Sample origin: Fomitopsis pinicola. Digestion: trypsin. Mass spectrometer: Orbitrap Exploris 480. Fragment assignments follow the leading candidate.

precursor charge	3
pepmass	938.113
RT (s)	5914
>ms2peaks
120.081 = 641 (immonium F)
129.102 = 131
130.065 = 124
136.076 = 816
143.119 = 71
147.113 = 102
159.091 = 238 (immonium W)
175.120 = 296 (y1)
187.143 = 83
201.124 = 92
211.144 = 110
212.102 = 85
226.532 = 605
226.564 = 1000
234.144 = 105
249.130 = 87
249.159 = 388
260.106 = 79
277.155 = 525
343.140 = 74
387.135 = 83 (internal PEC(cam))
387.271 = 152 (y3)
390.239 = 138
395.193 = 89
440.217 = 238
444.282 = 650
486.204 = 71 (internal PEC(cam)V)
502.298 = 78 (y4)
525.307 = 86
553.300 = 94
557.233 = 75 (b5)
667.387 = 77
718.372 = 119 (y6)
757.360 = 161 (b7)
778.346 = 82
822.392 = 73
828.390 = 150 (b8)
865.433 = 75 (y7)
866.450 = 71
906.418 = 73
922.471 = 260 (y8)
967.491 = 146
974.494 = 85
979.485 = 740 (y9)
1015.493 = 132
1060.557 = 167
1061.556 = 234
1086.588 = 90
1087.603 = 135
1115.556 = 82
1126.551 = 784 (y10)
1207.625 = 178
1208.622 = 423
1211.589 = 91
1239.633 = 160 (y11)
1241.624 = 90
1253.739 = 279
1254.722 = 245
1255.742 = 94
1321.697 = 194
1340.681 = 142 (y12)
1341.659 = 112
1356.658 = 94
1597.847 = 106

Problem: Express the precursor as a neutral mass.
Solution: 2811.317 Da = 3 × (m/z − 1.00728).

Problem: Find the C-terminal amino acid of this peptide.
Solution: Residue: arginine (R).

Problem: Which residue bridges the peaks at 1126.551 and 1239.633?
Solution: The residue matching the gap of 113.082 is leucine or isoleucine (L/I), residue mass 113.084.

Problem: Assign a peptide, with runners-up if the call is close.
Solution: APEC(cam)VSIAWSADGQTLFGGFTDDLVR
P(correct): 99%

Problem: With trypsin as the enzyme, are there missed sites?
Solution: Missed sites: 0.

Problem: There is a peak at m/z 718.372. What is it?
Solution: m/z 718.372 is due to y6, that is, the last 6 residues (TDDLVR), charge 1+.